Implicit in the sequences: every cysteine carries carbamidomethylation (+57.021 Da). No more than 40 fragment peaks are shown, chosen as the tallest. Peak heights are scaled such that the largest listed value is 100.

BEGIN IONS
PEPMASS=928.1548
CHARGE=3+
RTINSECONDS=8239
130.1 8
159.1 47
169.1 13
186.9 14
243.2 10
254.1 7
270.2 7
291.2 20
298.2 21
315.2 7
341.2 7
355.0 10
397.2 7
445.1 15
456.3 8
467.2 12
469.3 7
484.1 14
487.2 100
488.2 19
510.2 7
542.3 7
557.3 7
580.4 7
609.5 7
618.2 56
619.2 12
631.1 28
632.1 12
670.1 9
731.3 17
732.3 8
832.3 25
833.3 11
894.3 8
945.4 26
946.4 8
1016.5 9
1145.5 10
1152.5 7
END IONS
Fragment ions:
m/z 291.2: y3 +GSK
m/z 487.2: y5 +PV
m/z 618.2: y6 +M
m/z 731.3: y7 +L
m/z 832.3: y8 +T
m/z 945.4: y9 +L
m/z 1016.5: y10 +A
m/z 1145.5: y11 +E
m/z 186.9: b2 +GE
m/z 355.0: b4 +PA
m/z 484.1: b5 +E
m/z 631.1: b6 +F
m/z 670.1: b14++
m/z 469.3: y5-H2O
m/z 159.1: immonium W
m/z 488.2: y5 M+1
m/z 619.2: y6 M+1
m/z 632.1: b6 M+1
m/z 732.3: y7 M+1
m/z 833.3: y8 M+1
m/z 946.4: y9 M+1
Sequence: GEPAEFPVNGVIAGWIEALTLMPVGSK
ID confidence: highly likely
Modified residues: none
Molecular formula: C128H200N30O37S
Calculated mass: 2781.4411 Da
Share of listed intensity explained: 73%
Bonds covered: 13 of 26
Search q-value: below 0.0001
Neutral mass: 2781.443 Da
Order not fixed by the main ion series: G1-E2, P3-A4, P7-G14, W15-I16, P23-V24, G25-K27

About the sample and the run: The sample was taken from Salmonella phage SPN3US. The sample: material: cells; medium: M9CA medium with glucose. The digestion used trypsin. The data come from Orbitrap Fusion Lumos. MS2 resolution: low (0.5 m/z tolerance).